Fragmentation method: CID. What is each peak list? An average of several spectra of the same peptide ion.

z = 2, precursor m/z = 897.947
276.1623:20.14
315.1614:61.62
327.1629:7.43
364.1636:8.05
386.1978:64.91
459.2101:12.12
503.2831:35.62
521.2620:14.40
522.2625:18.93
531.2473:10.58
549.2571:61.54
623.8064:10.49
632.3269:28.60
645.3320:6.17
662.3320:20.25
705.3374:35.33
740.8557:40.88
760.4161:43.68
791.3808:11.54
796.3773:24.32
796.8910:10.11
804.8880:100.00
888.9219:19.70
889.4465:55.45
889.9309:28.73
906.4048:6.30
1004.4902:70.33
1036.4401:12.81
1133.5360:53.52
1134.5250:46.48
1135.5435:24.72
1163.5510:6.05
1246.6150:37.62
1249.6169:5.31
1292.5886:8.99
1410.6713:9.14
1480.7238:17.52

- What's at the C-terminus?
  Arginine (R)

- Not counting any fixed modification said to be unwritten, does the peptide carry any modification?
  Negative.

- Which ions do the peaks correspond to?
    276.1623 y2
  315.1614 b3
  386.1978 b4
  503.2831 y4
  521.2620 a5
  531.2473 b5-H2O
  549.2571 b5
  623.8064 y10²⁺
  632.3269 y5
  662.3320 b6
  705.3374 y11²⁺
  740.8557 y12²⁺
  760.4161 y6
  791.3808 b7
  796.3773 y13-NH3²⁺
  796.8910 y13-NH3²⁺ 13C
  804.8880 y13²⁺
  888.9219 prec-H2O²⁺
  889.4465 y7
  906.4048 b8
  1004.4902 y8
  1133.5360 y9
  1134.5250 y9 13C
  1135.5435 a10
  1163.5510 b10
  1246.6150 y10
  1292.5886 b11
  1480.7238 y12

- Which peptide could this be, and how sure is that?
  SVQAYLEDEKENITR [high, 99%]